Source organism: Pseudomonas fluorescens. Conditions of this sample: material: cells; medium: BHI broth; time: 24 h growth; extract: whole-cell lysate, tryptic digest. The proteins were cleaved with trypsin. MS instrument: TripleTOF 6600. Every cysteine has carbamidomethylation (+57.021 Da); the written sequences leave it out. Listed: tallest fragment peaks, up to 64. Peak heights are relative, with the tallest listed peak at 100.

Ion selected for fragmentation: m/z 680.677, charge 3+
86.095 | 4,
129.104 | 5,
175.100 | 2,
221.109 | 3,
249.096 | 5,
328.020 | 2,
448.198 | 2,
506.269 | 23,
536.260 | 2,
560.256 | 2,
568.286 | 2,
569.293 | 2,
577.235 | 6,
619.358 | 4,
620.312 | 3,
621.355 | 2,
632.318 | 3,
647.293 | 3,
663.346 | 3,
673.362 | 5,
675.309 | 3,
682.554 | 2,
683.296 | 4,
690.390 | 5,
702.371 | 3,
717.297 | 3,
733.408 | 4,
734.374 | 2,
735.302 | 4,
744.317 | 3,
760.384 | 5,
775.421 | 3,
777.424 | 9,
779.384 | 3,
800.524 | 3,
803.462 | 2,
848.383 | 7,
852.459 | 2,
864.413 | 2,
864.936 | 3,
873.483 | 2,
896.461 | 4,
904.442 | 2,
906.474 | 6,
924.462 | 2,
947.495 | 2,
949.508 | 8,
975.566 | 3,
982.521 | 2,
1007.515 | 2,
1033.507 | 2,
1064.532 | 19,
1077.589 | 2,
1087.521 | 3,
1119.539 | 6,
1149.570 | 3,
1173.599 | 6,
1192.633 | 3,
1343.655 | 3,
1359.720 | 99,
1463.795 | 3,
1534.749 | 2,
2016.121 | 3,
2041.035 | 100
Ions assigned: [(506.269, "y4"), (619.358, "y5 +L"), (690.390, "y6 +A"), (777.424, "y7 +S"), (906.474, "y8 +E"), (1007.515, "y9 +T"), (1064.532, "y10 +G"), (1192.633, "y11 +K"), (1463.795, "y14 +SAL"), (896.461, "y17++ +AQE"), (249.096, "b2 +(pyro)-QH"), (448.198, "b4 +AQ"), (577.235, "b5 +E"), (735.302, "b7 +SA"), (848.383, "b8 +L"), (1033.507, "b10 +KG"), (1534.749, "b15"), (673.362, "y6-NH3"), (760.384, "y7-NH3"), (1359.720, "y13-NH3"), (717.297, "b7-H2O"), (924.462, "b18-H2O++"), (86.095, "imm. L/I")]
Leading candidate: (pyro)-QHAQESALKGTESALPYAR - 0.99
Elemental formula: C88H138N26O30
Matched intensity: 51%
Cleavages seen: 12 of 18
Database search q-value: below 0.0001
Observed mass: 2039.009 Da